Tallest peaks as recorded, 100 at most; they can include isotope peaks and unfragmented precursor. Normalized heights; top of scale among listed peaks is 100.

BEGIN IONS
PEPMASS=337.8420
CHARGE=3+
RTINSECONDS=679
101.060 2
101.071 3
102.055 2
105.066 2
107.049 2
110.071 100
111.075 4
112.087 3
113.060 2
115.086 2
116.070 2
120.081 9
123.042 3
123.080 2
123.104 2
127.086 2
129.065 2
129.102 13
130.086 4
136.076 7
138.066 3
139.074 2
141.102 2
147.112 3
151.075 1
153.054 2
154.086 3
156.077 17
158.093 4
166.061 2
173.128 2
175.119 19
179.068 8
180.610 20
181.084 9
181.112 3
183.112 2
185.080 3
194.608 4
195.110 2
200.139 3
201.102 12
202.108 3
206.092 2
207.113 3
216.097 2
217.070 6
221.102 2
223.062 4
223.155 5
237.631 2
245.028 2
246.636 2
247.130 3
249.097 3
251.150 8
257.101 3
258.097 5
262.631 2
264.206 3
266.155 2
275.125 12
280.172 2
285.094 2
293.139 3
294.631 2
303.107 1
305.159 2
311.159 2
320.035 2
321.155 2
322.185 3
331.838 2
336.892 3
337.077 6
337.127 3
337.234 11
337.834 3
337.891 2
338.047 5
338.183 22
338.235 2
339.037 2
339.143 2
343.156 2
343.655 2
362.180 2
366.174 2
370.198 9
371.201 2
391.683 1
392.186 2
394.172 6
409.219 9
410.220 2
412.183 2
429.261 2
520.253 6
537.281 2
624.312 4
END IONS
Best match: HLHSQSFR
Posterior probability: 99%
Molecular formula: C44H66N16O12; Mass error: -0.4 ppm; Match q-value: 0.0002; Source protein: (thale cress) hypothetical protein (At3g18215, A0A384L2A9); Position in protein: 220-227; Taxon: Arabidopsis thaliana; Precursor neutral mass: 1010.504 Da; Residues whose order the peaks leave open: H1-L2
Peak annotations: immonium Q 101.071, immonium H 110.071, immonium H isotope 111.075, immonium R-NH3 112.087, immonium F 120.081, y1-NH3 158.093, y1 175.119, b3++ 194.608, b3++ isotope 195.110, int SQ 216.097, a2 223.155, b2 251.150, y2-NH3 305.159, y2 322.185, parent-H2O+++ 331.838, int LHS 338.183, b3-H2O 370.198, b3-H2O isotope 371.201, y3 409.219, y3 isotope 410.220, y4-NH3 520.253, y4 537.281, y5 624.312

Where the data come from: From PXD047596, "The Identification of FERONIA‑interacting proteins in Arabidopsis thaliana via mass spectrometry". The sample under study is from Arabidopsis thaliana. The digest was prepared with trypsin. Instrument = Q Exactive HF-X; fragmentation = HCD.